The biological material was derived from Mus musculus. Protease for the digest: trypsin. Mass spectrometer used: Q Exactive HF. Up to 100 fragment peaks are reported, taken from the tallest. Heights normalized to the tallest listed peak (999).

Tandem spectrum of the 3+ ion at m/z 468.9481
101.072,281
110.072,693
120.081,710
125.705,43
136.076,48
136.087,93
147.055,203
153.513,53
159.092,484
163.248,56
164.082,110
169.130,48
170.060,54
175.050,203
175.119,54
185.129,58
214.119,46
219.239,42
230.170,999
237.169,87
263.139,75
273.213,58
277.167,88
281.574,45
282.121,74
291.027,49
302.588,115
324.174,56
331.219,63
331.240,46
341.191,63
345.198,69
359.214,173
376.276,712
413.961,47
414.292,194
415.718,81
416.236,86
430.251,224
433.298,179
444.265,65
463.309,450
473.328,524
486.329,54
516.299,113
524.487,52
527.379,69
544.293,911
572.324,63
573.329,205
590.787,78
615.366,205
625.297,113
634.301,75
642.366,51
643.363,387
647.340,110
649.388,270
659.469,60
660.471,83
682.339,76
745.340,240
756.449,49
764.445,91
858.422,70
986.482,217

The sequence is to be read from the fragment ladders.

Precursor: m/z 468.9481; charge: 3+; neutral mass: 1403.822 Da.

y fragments, read from the C-terminus, starting with one water and one proton (19.018):
y1 376.276: +357.258 = K(+229.16)
y2 463.309: +87.033 = S
y3 649.388: +186.079 = W
From the last y ion to the intact peptide (MH+): 755.44 = a gap (residues unknown)

b series, N-terminal end first, starting from the mass of a proton (1.007):
b1 359.214: +358.207 = E with the terminal +229.16
b2 430.251: +71.037 = A
b3 544.293: +114.042 = N
b4 643.363: +99.070 = V
b5 756.449: +113.086 = L/I
Difference between MH+ less water and the last b ion: 630.37 = a gap (residues unknown)

Peptide matched to the spectrum: [TMT6plex]-EANVIWSK[TMT6plex], computed mass 1403.818 Da. Note that the steps do not separate L from I.

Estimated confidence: secure
Fragment ions:
376.276 y1
463.309 y2
649.388 y3
359.214 b1
430.251 b2
544.293 b3
643.363 b4
756.449 b5
331.219 a1
516.299 a3
615.366 a4
159.092 imm W
230.170 cleaved tag